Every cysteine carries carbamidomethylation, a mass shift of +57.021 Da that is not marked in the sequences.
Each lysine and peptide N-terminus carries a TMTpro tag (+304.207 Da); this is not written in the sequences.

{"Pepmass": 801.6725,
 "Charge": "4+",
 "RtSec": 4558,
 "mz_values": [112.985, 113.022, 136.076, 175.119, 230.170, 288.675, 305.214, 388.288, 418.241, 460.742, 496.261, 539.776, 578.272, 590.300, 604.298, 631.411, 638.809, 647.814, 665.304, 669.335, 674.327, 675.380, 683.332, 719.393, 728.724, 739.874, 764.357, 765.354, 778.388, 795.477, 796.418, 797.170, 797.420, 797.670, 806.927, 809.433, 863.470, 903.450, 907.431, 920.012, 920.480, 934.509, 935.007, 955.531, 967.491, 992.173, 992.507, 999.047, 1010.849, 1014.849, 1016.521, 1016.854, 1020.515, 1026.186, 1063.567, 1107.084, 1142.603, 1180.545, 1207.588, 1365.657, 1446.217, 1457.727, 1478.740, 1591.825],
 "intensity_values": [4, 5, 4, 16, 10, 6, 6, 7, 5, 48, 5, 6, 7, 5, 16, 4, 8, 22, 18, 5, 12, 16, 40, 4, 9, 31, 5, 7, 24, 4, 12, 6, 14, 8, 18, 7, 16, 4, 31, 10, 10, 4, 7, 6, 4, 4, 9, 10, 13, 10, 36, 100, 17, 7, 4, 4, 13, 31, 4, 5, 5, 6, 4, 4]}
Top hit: RDTAGDASESALLKCIELSCGSVR, probability 99%
Modified residues: only the fixed ones | Theoretical neutral mass: 3202.6571 Da | Matched intensity: 66% | Source protein: Sodium/potassium-transporting ATPase subunit alpha-2 (Atp1a2, Q6PIE5) | Position in protein: 443-466 | Taxon: Mus musculus | Order taken from the database: R1-D2, T3-D6, G21-V23
Ions assigned: 175.12 -> y1 | 288.68 -> b2(2+) | 305.21 -> cleaved tag | 418.24 -> y4 | 460.74 -> b6(2+) | 496.26 -> b7(2+) | 539.78 -> b8(2+) | 578.27 -> y5 | 604.30 -> b9(2+) | 638.81 -> b10-H2O(2+) | 647.81 -> b10(2+) | 665.30 -> y6 | 674.33 -> b11-H2O(2+) | 675.38 -> b14(3+) | 683.33 -> b11(2+) | 728.72 -> b15(3+) | 739.87 -> b12(2+) | 778.39 -> y7 | 796.42 -> b13(2+) | 797.17 -> parent-H2O(4+) | 797.42 -> parent-NH3(4+) | 797.67 -> parent-NH3(4+) isotope | 806.93 -> y11(2+) | 809.43 -> b17(3+) | 863.47 -> y12(2+) | 903.45 -> b6-NH3 | 907.43 -> y8 | 920.01 -> y13(2+) | 920.48 -> b6 | 955.53 -> y14(2+) | 999.05 -> y15(2+) | 1020.52 -> y9 | 1063.57 -> y16(2+) | 1107.08 -> y17(2+) | 1142.60 -> y18(2+) | 1180.55 -> y10 | 1207.59 -> b9 | 1365.66 -> b11 | 1478.74 -> b12 | 1591.83 -> b13

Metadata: Organisms in this study: Acyrthosiphon pisum and Mus musculus. Sample conditions: material: tissue membrane protein fraction (pooled TMT mix of six tissues); tmt channels: kidney, heart, brain, liver, brown adipose tissue, white adipose tissue (2 replicates each), tissue mixture; extract: SDC-ACE enriched de-palmitoylated peptides; method: TMTpro labelling, high pH RP fractionation, Orbitrap Exploris 480, HCD; fraction: high pH fraction 05. For digestion, trypsin was used. Fragmentation mode: HCD.